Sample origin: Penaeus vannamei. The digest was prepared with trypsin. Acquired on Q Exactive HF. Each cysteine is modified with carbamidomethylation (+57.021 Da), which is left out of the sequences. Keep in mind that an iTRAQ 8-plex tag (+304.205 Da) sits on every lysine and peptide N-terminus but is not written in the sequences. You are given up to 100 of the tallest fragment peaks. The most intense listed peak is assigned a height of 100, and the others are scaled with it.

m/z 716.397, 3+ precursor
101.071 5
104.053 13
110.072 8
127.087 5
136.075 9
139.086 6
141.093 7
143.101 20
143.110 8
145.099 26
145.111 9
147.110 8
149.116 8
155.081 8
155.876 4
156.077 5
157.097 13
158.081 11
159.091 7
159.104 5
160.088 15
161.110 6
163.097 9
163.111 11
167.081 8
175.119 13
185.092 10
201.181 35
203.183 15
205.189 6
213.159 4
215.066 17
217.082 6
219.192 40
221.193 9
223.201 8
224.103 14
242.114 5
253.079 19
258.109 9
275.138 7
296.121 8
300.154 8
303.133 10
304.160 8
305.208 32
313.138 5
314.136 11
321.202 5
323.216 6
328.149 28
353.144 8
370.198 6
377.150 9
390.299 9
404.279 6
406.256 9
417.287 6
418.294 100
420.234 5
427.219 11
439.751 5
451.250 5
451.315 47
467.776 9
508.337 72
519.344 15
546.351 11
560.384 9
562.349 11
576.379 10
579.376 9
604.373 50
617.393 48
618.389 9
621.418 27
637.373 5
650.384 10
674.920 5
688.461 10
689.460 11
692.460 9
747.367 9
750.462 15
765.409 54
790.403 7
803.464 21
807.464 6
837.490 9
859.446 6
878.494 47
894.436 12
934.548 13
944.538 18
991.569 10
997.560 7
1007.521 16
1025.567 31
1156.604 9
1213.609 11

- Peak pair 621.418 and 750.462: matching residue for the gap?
  The residue mass of glutamate (E) is 129.043, which matches the gap of 129.044.

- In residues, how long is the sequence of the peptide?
  14 residues in total.

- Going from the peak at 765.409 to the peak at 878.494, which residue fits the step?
  The spacing of 113.085 matches leucine or isoleucine (L/I), whose residue mass is 113.084.

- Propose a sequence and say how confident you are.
  - TLMDLFMGPSEIGK, 0.99

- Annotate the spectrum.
  104.053 is imm(M) | 224.103 is internal GPS-H2O | 242.114 is internal GPS | 296.121 is internal PSE-H2O | 300.154 is internal EIG | 314.136 is internal PSE | 406.256 is b1 | 427.219 is internal PSEI | 451.315 is y1 | 467.776 is y6++ | 508.337 is y2 | 519.344 is b2 | 621.418 is y3 | 650.384 is b3 | 750.462 is y4 | 765.409 is b4 | 837.490 is y5 | 878.494 is b5 | 934.548 is y6 | 991.569 is y7 | 997.560 is a6 | 1025.567 is b6 | 1156.604 is b7 | 1213.609 is b8